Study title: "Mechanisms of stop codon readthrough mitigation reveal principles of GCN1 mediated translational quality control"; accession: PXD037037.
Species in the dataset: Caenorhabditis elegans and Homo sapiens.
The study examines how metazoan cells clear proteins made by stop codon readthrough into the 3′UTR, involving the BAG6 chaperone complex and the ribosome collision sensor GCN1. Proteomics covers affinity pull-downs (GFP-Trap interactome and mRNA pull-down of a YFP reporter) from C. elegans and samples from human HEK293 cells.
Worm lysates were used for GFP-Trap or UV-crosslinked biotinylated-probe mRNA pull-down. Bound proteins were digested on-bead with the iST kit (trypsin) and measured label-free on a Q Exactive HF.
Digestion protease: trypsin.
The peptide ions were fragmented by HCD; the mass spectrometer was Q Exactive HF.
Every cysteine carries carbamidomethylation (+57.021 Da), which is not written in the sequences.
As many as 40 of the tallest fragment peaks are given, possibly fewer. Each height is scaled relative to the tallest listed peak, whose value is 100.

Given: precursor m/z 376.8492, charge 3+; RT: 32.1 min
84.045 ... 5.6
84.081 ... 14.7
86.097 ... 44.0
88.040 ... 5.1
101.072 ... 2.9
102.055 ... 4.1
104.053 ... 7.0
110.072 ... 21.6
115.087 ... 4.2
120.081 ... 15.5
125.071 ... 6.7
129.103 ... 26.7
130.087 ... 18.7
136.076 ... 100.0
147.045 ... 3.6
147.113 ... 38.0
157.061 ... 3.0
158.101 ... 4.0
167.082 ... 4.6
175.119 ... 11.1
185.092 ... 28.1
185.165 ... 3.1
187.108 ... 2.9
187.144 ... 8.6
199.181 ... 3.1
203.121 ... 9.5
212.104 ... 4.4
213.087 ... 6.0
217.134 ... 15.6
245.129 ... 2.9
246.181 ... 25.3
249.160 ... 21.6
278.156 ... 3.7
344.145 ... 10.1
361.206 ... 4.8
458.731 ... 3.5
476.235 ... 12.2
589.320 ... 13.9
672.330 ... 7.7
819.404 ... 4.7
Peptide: DPPFSEAHTK
Confidence: 0.90
Alternative assignments: n/a
Modified residues: none; Elemental formula: C50H73N13O17; Matched intensity: 38%; Protein match: Amidase domain-containing protein (CELE_Y53F4B.18, Q9NAB7); Location: 420-429; Protein's organism: Caenorhabditis elegans; Measured neutral mass: 1127.526 Da
Explained peaks:
147.113 → y1
185.092 → a2
129.103 → y1-H2O
110.072 → immonium H
130.087 → y1-NH3
120.081 → immonium F
84.081 → immonium K-NH3
672.330 → y6
213.087 → b2
84.045 → immonium E-H2O
88.040 → a1
819.404 → y7
102.055 → immonium E
458.731 → y8(2+)